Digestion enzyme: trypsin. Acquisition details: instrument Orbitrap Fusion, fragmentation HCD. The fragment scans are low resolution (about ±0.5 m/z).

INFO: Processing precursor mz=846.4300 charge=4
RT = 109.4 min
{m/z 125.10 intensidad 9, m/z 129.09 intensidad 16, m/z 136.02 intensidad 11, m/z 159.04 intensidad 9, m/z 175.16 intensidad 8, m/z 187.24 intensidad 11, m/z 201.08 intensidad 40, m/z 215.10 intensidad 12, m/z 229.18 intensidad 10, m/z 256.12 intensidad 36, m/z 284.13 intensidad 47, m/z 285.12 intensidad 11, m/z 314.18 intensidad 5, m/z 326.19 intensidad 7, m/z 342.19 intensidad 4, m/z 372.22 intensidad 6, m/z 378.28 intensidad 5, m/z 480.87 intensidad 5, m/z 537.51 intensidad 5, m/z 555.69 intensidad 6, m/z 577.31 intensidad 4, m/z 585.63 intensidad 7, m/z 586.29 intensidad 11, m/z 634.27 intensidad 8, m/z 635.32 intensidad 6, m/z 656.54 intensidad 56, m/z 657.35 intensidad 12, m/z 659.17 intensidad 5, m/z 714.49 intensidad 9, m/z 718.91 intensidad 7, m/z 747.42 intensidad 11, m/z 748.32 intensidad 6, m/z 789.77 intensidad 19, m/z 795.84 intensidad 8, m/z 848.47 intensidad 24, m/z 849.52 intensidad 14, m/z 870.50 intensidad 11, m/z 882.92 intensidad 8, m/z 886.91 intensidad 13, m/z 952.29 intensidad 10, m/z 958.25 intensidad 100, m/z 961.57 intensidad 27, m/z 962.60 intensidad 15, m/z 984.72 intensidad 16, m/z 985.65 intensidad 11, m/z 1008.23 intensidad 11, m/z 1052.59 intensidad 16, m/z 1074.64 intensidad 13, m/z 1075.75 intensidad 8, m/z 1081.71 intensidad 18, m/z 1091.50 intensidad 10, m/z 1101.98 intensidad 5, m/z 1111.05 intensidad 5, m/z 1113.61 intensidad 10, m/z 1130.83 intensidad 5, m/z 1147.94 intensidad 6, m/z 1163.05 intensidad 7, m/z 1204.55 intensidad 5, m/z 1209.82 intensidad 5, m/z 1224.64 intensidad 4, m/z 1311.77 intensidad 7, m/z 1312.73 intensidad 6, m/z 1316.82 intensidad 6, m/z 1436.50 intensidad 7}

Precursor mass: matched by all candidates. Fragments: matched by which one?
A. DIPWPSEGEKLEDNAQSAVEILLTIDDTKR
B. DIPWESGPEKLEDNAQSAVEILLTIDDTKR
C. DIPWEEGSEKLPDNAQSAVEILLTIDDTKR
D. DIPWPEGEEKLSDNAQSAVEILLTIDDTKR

Answer D: DIPWPEGEEKLSDNAQSAVEILLTIDDTKR.

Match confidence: 0.99
Annotation: 175.16 (y1); 634.27 (y5); 747.42 (y6); 848.47 (y7); 961.57 (y8); 1074.64 (y9); 1316.82 (y11); 659.17 (y11++); 886.91 (y16++); 1101.98 (y20++); 1436.50 (y26++); 958.25 (y26+++); 1052.59 (y28+++); 229.18 (b2); 326.19 (b3); 984.72 (b18++); 201.08 (a2); 159.04 (imm(W)); 748.32 (y6 isotope); 849.52 (y7 isotope); 962.60 (y8 isotope); 1075.75 (y9 isotope)